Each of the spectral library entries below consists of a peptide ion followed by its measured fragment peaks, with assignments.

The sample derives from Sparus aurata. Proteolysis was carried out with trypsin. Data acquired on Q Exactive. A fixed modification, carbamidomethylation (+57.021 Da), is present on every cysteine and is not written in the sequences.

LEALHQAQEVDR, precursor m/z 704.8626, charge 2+
101.0709  38 <imm. Q>
102.0550  16 <imm. E>
110.0710  72 <imm. H>
129.0652  28
129.1017  100
130.0857  16
136.0750  19
141.1014  18
147.1121  31
155.0804  15
169.0963  23
175.1181  69 <y1>
186.0864  35
196.1433  23
197.1275  45
214.1538  65
215.1378  32 <a2>
224.1386  13
226.1171  24
233.1272  17
240.1329  14
242.1491  13
243.1326  62 <b2>
251.1485  20
258.1433  35
266.1233  19
276.1643  15
287.1342  13
297.1540  58
299.1699  38
314.1692  70 <b3>
326.1700  13
368.1924  13
402.1607  13
425.2478  16
439.2280  15
441.2442  24
443.2587  79
491.7357  70 <y8++>
514.2967  24
536.3179  15 <a5>
548.2789  15 <y9++>
564.3112  17 <b5>
583.7968  30 <y10++>
585.3323  19
625.2935  17
646.3130  20 <y5>
692.3698  13 <b6>
696.3574  21
717.3486  64 <y6>
719.3643  26
784.4250  13
820.4110  31
828.3818  14 <y7-NH3>
845.4065  89 <y7>
869.4698  21
881.4791  34
949.4540  22
982.4644  77 <y8>
1064.4788  28
1095.5487  13 <y9>
1151.5127  42
1166.5900  16 <y10>
1177.6283  39
Conf.: very strong, 99%

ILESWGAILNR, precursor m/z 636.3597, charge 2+
88.0395  11
101.0711  28
102.0551  39 <imm. E>
104.0529  25
110.0712  34
120.0806  74
129.1019  53
130.0647  12
130.0860  27
136.0752  54
141.0654  10
143.1175  12
147.1123  51
157.0968  15
157.1331  11
159.0911  43 <imm. W>
169.1327  10
171.1123  11
173.1278  10
175.1183  27 <y1>
183.1122  9
183.1485  9
186.0866  20
187.1068  9
187.1434  19
197.1277  13
199.0705  8
199.1798  100 <a2>
200.1023  10
200.1386  11
201.0863  9
201.1227  30
215.1383  28
217.1362  9
218.1493  11
227.1745  60 <b2>
228.1331  9
229.1177  13
242.1493  10 <internal GAI>
243.1331  23
244.1645  9
258.1441  10
330.1642  8 <internal LES>
356.2169  8 <b3>
390.1958  13
402.2443  13 <y3>
515.3285  14 <y4>
537.2643  9
556.3056  12
586.3655  15 <y5>
643.3861  80 <y6>
665.3239  9
722.3442  32
776.8359  12
790.8345  8
800.3926  9
820.4042  11
829.4644  33 <y7>
841.3580  16
855.3539  19
916.4967  52 <y8>
1027.5276  9 <y9-H2O>
1045.5380  61 <y9>
1158.6243  10 <y10>
Conf.: very strong, 99%

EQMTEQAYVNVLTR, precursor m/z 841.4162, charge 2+
118.2513  26
120.0807  39
129.0655  28
129.1021  27
136.0754  65 <imm. Y>
144.3255  26
192.1166  28
215.0847  42
231.8725  28
240.0972  47 <b2-H2O>
258.1075  36 <b2>
273.9144  26
329.4034  27
336.4470  26
373.8680  32
389.2494  54 <y3>
441.9932  43
444.2816  48
602.3611  63 <y5>
700.3853  27
701.4279  40 <y6>
827.3881  61
864.4919  89 <y7>
935.5304  100 <y8>
941.2772  29
1063.5846  72 <y9>
1065.5880  34
1159.6029  30
1192.6356  51 <y10>
1293.6797  61 <y11>
Conf.: very strong, 99%

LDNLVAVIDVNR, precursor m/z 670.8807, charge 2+
110.4996  4
110.7623  4
113.3289  4
118.6284  4
118.8437  5
175.1185  6 <y1>
175.2263  5
183.1490  5
186.4584  5
196.4438  5
200.1387  13 <internal NL-CO>
201.1223  8 <a2>
211.1436  5
213.1580  6 <internal LV>
228.1334  5 <internal NL>
229.1174  13 <b2>
230.0773  8 <internal DN>
260.4534  6
264.9023  5
282.8735  6
298.1401  6
315.1658  5 <a3>
343.1601  49 <b3>
351.2014  6
367.8009  5
388.2288  32 <y3>
399.2227  8 <internal AVID>
410.2359  7
428.2487  15 <a4>
442.0024  5
456.2440  6 <b4>
496.0173  6
503.2534  8 <y4>
510.2899  6
513.2635  5
591.2576  5
616.3401  22 <y5>
715.4064  35 <y6>
786.4443  100 <y7>
862.4619  7
885.5127  46 <y8>
940.4081  6
975.5457  7
998.5908  9 <y9>
Conf.: very strong, 99%

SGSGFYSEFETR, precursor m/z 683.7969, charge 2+
104.8864  18
114.1145  20
120.0808  76 <imm. F>
136.0755  86 <imm. Y>
139.3591  23
145.0605  22 <b2>
145.3040  20
175.0862  19
175.1187  31 <y1>
189.0863  56
196.0708  21
197.0042  19
201.1229  28
201.4735  18
215.1026  21
217.0814  35
219.5970  19
232.0928  25 <b3>
237.7442  21
271.1025  31 <b4-H2O>
276.1656  42 <y2>
286.1024  75
309.1555  23
362.1370  20
373.2076  27
390.1758  35
441.9873  27
459.5111  20
503.9658  24
561.2689  22
581.2357  21 <b6-H2O>
614.1874  24
656.8177  31
681.3209  24 <y5>
718.3870  33
768.3487  88 <y6>
850.3630  39
855.4490  43
892.4217  43
931.4132  100 <y7>
964.4574  25
1063.9219  26
1288.6172  25
1371.6171  23
Conf.: very strong, 99%